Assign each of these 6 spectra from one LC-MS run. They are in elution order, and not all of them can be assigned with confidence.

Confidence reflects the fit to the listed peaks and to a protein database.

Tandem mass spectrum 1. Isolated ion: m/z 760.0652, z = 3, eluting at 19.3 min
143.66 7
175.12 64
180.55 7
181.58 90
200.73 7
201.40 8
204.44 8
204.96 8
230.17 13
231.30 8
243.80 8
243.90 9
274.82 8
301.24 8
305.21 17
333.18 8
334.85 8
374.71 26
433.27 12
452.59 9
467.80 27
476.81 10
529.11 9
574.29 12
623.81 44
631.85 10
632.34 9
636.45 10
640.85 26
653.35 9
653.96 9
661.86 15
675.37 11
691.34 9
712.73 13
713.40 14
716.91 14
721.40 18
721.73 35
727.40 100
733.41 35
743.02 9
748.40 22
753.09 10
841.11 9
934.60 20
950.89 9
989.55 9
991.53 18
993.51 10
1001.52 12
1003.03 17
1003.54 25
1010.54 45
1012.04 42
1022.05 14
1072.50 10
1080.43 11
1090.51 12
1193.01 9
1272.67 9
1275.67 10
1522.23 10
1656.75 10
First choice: (+304.21)-QK(+304.21)S(+79.97)PAQSDSTTQRR (very likely, 90%)
Protein: AF4/FMR2 family member 4 (AFF4, Q9UHB7) | Position in protein: 547-560
Ion assignments: precursor-98^3 (727.40) | y1 (175.12) | y11^2 (623.81) | b3-98^2 (467.80) | y6^2 (374.71) | y6 (748.40) | b3-98 (934.60) | tag ion (305.21) | b8-98^2 (716.91) | b1 (433.27)

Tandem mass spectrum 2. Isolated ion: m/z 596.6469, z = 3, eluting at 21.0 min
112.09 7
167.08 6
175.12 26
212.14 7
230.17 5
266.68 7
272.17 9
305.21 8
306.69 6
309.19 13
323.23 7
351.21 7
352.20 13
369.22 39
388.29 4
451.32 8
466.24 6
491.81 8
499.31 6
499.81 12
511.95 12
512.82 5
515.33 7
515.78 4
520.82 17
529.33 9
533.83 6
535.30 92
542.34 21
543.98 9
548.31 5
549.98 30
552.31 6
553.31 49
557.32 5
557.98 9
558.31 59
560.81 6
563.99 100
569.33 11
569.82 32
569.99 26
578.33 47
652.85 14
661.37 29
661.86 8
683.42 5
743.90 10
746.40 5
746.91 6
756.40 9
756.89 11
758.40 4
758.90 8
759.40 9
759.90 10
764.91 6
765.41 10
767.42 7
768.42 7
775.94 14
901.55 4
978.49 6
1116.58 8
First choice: (+304.21)-ARPAPSRDPS(+79.97)PPR (near certain, 98%)
Protein: Nucleolar MIF4G domain-containing protein 1 (NOM1, Q5C9Z4) | Position in protein: 130-142
Ion assignments: precursor-98^3 (563.99) | y5-98 (535.30) | b8^2 (578.33) | y3 (369.22) | b8-17^2 (569.82) | b10-98^2 (661.37) | y1 (175.12) | b7^2 (520.82) | y3-17 (352.20) | b8-18^2 (569.33) | y2 (272.17) | tag ion (305.21) | y3-18 (351.21) | imm(R-17) (112.09) | b2-17 (515.33) | b2^2 (266.68) | b3-17^2 (306.69) | b4-17 (683.42)

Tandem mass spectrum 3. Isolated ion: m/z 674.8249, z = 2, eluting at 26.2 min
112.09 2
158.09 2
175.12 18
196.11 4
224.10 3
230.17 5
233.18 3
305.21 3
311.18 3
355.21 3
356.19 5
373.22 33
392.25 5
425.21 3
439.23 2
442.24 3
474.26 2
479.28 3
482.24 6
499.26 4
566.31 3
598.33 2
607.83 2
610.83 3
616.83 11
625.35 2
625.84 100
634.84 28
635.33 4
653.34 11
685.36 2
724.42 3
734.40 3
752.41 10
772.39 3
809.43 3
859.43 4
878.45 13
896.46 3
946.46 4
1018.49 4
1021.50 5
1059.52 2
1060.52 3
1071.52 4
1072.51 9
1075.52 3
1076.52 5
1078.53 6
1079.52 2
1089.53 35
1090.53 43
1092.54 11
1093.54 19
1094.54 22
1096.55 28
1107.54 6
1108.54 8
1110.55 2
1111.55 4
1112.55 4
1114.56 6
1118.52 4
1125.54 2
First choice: (+304.21)-SSSSVGS(+79.97)PTR (near certain, 99%)
Protein: Protein TANC2 (TANC2, Q9HCD6) | Position in protein: 1470-1479
Ion assignments: precursor-98^2 (625.84) | y3 (373.22) | y1 (175.12) | b7-98 (878.45) | b4 (653.34) | b5 (752.41) | y3-17 (356.19) | b1 (392.25) | y9-98 (859.43) | y5-98 (499.26) | b4-18 (635.33) | tag ion (305.21) | b6 (809.43) | a5 (724.42) | b5-18 (734.40) | b3 (566.31) | y8-98 (772.39) | y4-98 (442.24) | y3-18 (355.21) | b2 (479.28) | y6-98 (598.33) | a4 (625.35) | y7-98 (685.36) | y1-17 (158.09) | imm(R-17) (112.09)

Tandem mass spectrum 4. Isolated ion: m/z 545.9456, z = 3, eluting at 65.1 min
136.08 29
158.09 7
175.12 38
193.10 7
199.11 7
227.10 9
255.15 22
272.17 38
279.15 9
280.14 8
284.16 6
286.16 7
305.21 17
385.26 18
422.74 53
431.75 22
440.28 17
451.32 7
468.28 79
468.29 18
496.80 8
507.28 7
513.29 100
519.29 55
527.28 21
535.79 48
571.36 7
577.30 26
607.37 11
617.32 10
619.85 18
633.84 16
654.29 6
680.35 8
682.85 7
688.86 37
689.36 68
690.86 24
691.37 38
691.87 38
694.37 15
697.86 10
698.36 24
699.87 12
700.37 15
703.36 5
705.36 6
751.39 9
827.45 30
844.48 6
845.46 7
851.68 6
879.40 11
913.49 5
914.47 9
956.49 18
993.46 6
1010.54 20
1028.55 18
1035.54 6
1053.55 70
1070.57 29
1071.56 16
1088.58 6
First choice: (+304.21)-YPEGYRT(+79.97)LPR (near certain, 99%)
Protein: Pleckstrin homology domain-containing family A member 5 (PLEKHA5, Q9HAU0) | Position in protein: 454-463
Ion assignments: precursor-98^3 (513.29) | b1 (468.28) | y7-98^2 (422.74) | y1 (175.12) | y2 (272.17) | imm(Y) (136.08) | b7-98^2 (577.30) | y2-17 (255.15) | y3 (385.26) | y4-98 (468.29) | a1 (440.28) | tag ion (305.21) | b8-98^2 (633.84) | b3 (694.37) | int. PE (227.10) | b4 (751.39) | int. PE-28 (199.11) | y1-17 (158.09) | y7-98 (844.48)

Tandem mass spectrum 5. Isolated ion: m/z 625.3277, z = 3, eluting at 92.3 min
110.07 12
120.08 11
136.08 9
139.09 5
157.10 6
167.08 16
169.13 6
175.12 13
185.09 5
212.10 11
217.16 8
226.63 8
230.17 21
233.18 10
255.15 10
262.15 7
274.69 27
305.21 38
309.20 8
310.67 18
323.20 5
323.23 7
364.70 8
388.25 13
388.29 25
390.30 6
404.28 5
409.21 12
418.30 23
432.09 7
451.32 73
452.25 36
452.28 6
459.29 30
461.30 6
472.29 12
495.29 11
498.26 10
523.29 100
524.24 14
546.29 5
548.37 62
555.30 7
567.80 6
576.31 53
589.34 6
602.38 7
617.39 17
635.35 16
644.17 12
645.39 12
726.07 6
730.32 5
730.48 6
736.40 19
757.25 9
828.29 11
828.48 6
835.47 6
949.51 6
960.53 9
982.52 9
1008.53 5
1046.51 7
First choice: (+304.21)-M(+15.99)APPVDDLS(+79.97)PK(+304.21) (near certain, 99%)
Protein: PHD finger protein 3 (PHF3, Q92576) | Position in protein: 1125-1135
Ion assignments: b2 (523.29) | y1 (451.32) | y2 (548.37) | tag ion (305.21) | b1 (452.25) | b2-64 (459.29) | y2^2 (274.69) | y3-98 (617.39) | int. PPVDD (524.24) | int. PPVD (409.21) | a2 (495.29) | y6-98 (960.53) | b7-64 (982.52) | y3-98^2 (309.20) | b7 (1046.51) | y4-98 (730.48)

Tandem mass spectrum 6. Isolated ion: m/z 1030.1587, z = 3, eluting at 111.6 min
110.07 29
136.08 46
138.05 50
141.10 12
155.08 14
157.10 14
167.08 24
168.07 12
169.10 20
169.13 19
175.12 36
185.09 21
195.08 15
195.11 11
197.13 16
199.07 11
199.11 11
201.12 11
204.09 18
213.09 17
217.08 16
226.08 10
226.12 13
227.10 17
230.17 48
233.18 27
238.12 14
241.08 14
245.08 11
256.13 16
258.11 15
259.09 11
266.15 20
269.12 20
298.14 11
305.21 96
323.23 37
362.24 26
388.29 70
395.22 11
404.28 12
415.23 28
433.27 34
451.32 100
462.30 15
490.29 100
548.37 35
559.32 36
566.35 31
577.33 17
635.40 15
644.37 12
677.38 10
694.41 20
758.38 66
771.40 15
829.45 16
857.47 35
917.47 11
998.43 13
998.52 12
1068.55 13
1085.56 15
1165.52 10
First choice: (+304.21)-QGSPDQVS(+79.97)PVSEM(+15.99)TSTSLYQDK(+304.21) (likely, 65%); or (+304.21)-QGS(+79.97)PDQVSPVSEM(+15.99)TSTSLYQDK(+304.21) (long shot, 20%); or another sequence or form (long shot, 15%)
These differ only in where the modification sits.
Protein: Microtubule-associated protein 1B (MAP1B, P46821) | Position in protein: 1436-1457
Ion assignments (best match): y1 (451.32) | b2 (490.29) | tag ion (305.21) | imm(Y) (136.08) | b3-18 (559.32) | y4 (857.47) | b1 (433.27) | y2 (566.35) | y3 (694.41) | b3 (577.33) | a2 (462.30) | b5-18 (771.40) | b8-98 (1085.56) | b7-18 (998.52) | b6 (917.47) | y3-17 (677.38) | b8-18 (1165.52)

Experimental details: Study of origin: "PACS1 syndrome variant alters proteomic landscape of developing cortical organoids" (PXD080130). Source organism: Homo sapiens. Organoids were sonicated and digested with trypsin on S-Traps, then labelled in five TMTpro 16-plexes with a pooled reference channel. Peptides were split for high-pH reverse-phase fractionation (8 fractions) and Fe-NTA phosphopeptide enrichment (5 fractions), then analysed on an Orbitrap Fusion Lumos. The sample: material: cortical organoids. The protease used was trypsin. Instrument: Orbitrap Fusion Lumos (fragmentation by HCD).